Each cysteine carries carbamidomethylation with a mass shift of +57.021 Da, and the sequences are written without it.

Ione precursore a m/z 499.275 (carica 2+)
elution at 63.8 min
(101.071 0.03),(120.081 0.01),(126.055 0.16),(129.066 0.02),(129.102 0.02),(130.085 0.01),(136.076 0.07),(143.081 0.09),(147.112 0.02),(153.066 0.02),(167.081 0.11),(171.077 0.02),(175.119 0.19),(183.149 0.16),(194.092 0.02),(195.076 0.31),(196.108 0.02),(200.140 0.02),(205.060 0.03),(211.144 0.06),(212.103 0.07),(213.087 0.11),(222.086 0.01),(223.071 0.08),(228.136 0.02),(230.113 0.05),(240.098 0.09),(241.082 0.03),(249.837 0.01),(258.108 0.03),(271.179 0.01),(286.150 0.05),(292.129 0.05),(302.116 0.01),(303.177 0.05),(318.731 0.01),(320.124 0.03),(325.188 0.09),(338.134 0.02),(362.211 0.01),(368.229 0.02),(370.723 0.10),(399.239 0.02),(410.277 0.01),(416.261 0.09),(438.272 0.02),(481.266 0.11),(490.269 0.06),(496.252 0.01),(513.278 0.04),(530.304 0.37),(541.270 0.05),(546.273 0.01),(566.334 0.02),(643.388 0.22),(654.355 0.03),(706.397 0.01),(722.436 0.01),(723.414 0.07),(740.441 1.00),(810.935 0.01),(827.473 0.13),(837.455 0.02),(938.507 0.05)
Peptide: [Acetyl]-QSPINLQR
Conf.: almost certain, 99%
Modifications: acetylation on the N-terminus | Formula: C42H72N14O14 | Calculated monoisotopic mass: 996.5352 Da | Intensity explained: 67% | Taxon: Homo sapiens | Order taken from the database: none
Peak annotations:
(101.071 0.03) (immonium Q),(120.081 0.01) (none),(126.055 0.16) (none),(129.066 0.02) (none),(129.102 0.02) (none),(130.085 0.01) (none),(136.076 0.07) (none),(143.081 0.09) (a1),(147.112 0.02) (none),(153.066 0.02) (none),(167.081 0.11) (none),(171.077 0.02) (b1),(175.119 0.19) (y1),(183.149 0.16) (int(PI-CO)),(194.092 0.02) (none),(195.076 0.31) (none),(196.108 0.02) (none),(200.140 0.02) (int(IN-CO)),(205.060 0.03) (none),(211.144 0.06) (int(PI)),(212.103 0.07) (none),(213.087 0.11) (none),(222.086 0.01) (none),(223.071 0.08) (none),(228.136 0.02) (int(IN)),(230.113 0.05) (a2),(240.098 0.09) (b2-H2O),(241.082 0.03) (b2-NH3),(249.837 0.01) (none),(258.108 0.03) (b2),(271.179 0.01) (none),(286.150 0.05) (y2-NH3),(292.129 0.05) (none),(302.116 0.01) (none),(303.177 0.05) (y2),(318.731 0.01) (none),(320.124 0.03) (none),(325.188 0.09) (int(PIN)),(338.134 0.02) (b3-NH3),(362.211 0.01) (y6-NH3++),(368.229 0.02) (none),(370.723 0.10) (y6++),(399.239 0.02) (y3-NH3),(410.277 0.01) (none),(416.261 0.09) (y3),(438.272 0.02) (int(PINL)),(481.266 0.11) (none),(490.269 0.06) (precursor-H2O++),(496.252 0.01) (none),(513.278 0.04) (y4-NH3),(530.304 0.37) (y4),(541.270 0.05) (none),(546.273 0.01) (none),(566.334 0.02) (int(PINLQ)),(643.388 0.22) (y5),(654.355 0.03) (none),(706.397 0.01) (none),(722.436 0.01) (none),(723.414 0.07) (y6-NH3),(740.441 1.00) (y6),(810.935 0.01) (none),(827.473 0.13) (y7),(837.455 0.02) (none),(938.507 0.05) (none)

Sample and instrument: The sample is from Homo sapiens. Protease for the digest: trypsin. How were the ions fragmented? By HCD.